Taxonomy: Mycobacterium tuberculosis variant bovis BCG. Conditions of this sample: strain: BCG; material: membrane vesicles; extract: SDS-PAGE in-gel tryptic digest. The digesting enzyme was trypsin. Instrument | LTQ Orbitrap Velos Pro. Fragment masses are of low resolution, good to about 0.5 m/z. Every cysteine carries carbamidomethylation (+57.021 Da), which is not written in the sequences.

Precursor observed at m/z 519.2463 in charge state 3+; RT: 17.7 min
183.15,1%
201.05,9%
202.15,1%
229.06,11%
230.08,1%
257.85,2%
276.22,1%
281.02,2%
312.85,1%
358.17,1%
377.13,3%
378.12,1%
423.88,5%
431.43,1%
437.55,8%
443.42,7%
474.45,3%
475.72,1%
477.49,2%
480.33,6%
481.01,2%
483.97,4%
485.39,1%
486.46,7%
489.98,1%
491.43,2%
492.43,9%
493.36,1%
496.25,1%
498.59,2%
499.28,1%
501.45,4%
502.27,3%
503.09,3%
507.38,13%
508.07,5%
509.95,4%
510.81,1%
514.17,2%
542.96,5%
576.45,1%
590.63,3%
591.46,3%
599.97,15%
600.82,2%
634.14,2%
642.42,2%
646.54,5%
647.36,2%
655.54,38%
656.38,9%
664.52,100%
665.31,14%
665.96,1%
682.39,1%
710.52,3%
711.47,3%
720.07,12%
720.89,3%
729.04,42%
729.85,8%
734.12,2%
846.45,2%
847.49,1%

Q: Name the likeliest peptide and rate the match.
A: VEENTHGFQHTTR - 0.99

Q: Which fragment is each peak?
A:
y3: 377.13
y7: 846.45
y7^2: 423.88
y8^2: 492.43
y9^2: 542.96
y10^2: 599.97
y11^2: 664.52
y12^2: 729.04
b2: 229.06
y11-H2O^2: 655.54
y12-H2O^2: 720.07
a2: 201.05
y7+i: 847.49